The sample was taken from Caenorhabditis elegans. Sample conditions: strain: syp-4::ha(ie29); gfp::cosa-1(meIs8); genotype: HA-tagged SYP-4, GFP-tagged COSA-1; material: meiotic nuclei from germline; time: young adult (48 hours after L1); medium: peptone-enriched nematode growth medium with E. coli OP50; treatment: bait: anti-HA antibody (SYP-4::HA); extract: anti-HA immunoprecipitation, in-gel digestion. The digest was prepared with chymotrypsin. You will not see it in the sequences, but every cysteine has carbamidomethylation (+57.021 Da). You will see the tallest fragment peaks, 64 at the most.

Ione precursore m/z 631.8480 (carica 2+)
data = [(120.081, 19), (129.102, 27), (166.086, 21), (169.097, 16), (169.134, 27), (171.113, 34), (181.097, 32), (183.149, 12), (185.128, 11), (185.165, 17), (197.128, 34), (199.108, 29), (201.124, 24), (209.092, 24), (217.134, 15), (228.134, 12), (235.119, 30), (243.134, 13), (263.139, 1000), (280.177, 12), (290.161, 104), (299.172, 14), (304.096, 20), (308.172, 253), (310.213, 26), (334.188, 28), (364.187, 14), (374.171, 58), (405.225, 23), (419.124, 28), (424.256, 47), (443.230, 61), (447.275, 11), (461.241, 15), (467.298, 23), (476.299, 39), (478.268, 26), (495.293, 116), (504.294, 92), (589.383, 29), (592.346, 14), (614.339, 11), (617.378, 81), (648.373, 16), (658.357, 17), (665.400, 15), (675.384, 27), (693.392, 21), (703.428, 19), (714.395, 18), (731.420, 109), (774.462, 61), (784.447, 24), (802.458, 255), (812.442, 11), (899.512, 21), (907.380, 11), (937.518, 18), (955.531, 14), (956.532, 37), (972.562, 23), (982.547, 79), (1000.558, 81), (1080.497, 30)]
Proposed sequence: GLHPVLNAPTPF, 99%
Modifications: none; Chemical formula: C60H91N15O15; Calculated mass: 1261.6819 Da; Precursor error: -0.4 ppm; Matched intensity: 86%; Backbone bonds with an ion: 10 of 11; Protein match: D-2-hydroxyglutarate dehydrogenase, mitochondrial (dhgd-1, G5EE46); Protein positions: 295-306
Annotated peaks: immonium F at 120.081, y1 at 166.086, AP internal at 169.097, PV-CO internal at 169.134, b2 at 171.113, PT-H2O internal at 181.097, PV internal at 197.128, PT internal at 199.108, LN internal at 228.134, HP internal at 235.119, y2 at 263.139, a3 at 280.177, b3-H2O at 290.161, LNA internal at 299.172, b3 at 308.172, PVL internal at 310.213, HPV internal at 334.188, y3 at 364.187, b4 at 405.225, PVLN internal at 424.256, y4-H2O at 443.230, LHPV internal at 447.275, y4 at 461.241, a5 at 476.299, PVLNA internal at 495.293, b5 at 504.294, a6 at 589.383, PVLNAP internal at 592.346, b6 at 617.378, a7 at 703.428, b7-NH3 at 714.395, b7 at 731.420, a8 at 774.462, b8-H2O at 784.447, b8 at 802.458, b9 at 899.512, y9-H2O at 937.518, y9 at 955.531, a10 at 972.562, b10-H2O at 982.547, b10 at 1000.558